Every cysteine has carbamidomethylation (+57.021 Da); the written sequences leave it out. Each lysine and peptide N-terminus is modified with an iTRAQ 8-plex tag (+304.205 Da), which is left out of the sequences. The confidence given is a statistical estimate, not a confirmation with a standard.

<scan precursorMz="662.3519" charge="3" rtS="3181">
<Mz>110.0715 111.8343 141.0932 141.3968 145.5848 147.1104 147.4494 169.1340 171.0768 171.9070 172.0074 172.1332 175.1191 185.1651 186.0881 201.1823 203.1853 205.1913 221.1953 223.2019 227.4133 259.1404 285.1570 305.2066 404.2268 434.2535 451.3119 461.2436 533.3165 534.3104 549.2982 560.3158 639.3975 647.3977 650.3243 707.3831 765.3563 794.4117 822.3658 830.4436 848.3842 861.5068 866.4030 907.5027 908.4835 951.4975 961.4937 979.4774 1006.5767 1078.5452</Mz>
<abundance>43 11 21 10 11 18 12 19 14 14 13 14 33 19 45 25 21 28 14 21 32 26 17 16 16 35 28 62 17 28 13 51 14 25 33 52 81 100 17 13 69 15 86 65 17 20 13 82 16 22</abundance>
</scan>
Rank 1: ETDDTLVLSFVGQTR
Confidence: confident
Could also be: none in contention
Molecular formula: C79[13C]7H141N22[15N]O30 | Mass error: -4.1 ppm | Explained intensity: 62% | Precursor neutral mass: 1984.034 Da | Order not fixed by the main ion series: T2-D3, Q13-T14
Fragment assignments:
794.4117: y(7)+
866.4030: b(5)+
979.4774: b(6)+
765.3563: b(4)+
848.3842: b(5)-H2O+
907.5027: y(8)+
461.2436: y(4)+
707.3831: y(6)+
560.3158: y(5)+
186.0881: internal-GQ
434.2535: b(1)+
175.1191: y(1)+
650.3243: b(3)+
259.1404: y(2)-NH3+
1078.5452: b(7)+
951.4975: a(6)+
285.1570: internal-VGQ
1006.5767: y(9)+
404.2268: y(3)+
961.4937: b(6)-H2O+

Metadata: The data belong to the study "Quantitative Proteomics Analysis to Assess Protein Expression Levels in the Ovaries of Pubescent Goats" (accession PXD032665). The sample is from Capra hircus. The sample: strain: Anhui white goat; material: ovary; itraq mix: prepubertal and pubertal ovaries. Proteolytic enzyme: trypsin. The instrument was Q Exactive HF.